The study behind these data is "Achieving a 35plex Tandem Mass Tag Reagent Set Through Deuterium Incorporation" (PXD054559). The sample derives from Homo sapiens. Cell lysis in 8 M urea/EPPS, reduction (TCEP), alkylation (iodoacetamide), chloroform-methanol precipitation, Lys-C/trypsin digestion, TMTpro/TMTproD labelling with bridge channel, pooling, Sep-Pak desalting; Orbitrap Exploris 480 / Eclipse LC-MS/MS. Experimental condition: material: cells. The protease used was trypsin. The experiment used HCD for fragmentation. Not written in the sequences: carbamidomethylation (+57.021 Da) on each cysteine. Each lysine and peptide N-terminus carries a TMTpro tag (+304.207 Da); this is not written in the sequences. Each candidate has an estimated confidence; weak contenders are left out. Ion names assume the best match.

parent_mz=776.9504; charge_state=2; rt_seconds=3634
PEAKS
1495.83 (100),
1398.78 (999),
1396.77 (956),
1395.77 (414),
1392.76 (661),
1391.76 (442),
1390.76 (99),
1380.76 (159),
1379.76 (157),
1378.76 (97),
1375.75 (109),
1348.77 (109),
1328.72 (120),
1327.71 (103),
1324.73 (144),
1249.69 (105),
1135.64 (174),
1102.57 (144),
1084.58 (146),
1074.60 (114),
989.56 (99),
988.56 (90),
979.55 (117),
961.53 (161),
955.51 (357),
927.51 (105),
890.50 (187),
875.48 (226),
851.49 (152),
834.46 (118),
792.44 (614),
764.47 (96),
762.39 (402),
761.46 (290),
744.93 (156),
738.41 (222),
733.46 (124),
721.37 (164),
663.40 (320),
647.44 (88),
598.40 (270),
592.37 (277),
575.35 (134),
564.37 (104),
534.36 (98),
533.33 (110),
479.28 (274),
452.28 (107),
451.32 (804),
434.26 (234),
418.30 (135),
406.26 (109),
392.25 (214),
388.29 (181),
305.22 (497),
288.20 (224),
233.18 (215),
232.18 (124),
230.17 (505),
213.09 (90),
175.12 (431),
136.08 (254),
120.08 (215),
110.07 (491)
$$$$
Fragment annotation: 451.32 is y1 +K | 598.40 is y2 +F | 761.46 is y3 +Y | 890.50 is y4 +E | 961.53 is y5 +A | 392.25 is b1 +S | 479.28 is b2 +S | 592.37 is b3 +L | 663.40 is b4 +A | 792.44 is b5 +E | 955.51 is b6 +Y | 1102.57 is b7 +F | 564.37 is a3 | 927.51 is a6 | 120.08 is imm(F) | 136.08 is imm(Y) | 305.22 is tag ion
Leading candidate: SSLAEYFK (secure)
PTMs: only the fixed ones
Elemental formula: C60[13C]14H115N11[15N]4O20
Calculated monoisotopic mass: 1551.8794 Da
Backbone bonds with an ion: 7 of 7
Protein: Nuclear RNA export factor 1 (NXF1, Q9UBU9)
Position in protein: 430-437
Species: Homo sapiens
Neutral mass: 1551.886 Da
Order not fixed by the main ion series: none